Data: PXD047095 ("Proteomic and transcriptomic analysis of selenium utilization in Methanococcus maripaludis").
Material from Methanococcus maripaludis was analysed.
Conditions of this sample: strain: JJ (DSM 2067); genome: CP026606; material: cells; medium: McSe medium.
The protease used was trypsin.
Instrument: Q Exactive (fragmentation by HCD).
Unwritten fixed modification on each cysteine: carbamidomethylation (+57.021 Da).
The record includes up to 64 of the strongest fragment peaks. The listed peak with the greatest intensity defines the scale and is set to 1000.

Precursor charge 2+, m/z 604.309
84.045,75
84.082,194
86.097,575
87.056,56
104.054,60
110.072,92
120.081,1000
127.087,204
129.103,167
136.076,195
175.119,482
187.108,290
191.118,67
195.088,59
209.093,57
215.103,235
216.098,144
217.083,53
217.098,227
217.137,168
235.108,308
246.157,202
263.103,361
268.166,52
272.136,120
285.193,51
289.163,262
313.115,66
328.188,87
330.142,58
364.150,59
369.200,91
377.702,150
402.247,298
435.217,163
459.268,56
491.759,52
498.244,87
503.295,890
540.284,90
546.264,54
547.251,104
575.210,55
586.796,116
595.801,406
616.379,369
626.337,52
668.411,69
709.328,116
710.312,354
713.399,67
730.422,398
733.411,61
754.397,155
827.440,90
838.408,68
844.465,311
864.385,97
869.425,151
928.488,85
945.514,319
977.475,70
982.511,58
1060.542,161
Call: FDTNNLTINR
ID confidence: about even, 50%
Not ruled out: FDTNNITINR, about even, 50%
Mass alone cannot separate the I and L versions.
Assigned peaks (best match): imm. F (120.081) | y4 (503.295) | imm. L/I (86.097) | y1 (175.119) | precursor-NH3++ (595.801) | y6 (730.422) | y5 (616.379) | b2 (263.103) | y8 (945.514) | y7 (844.465) | a2 (235.108) | y3 (402.247) | y2 (289.163) | y9 (1060.542) | TN internal (216.098) | y2-NH3 (272.136) | y7-NH3 (827.440) | y8-NH3 (928.488) | y6-NH3 (713.399) | b3 (364.150) | TNN internal (330.142) | imm. N (87.056) | b5-NH3 (575.210) | DT internal (217.083)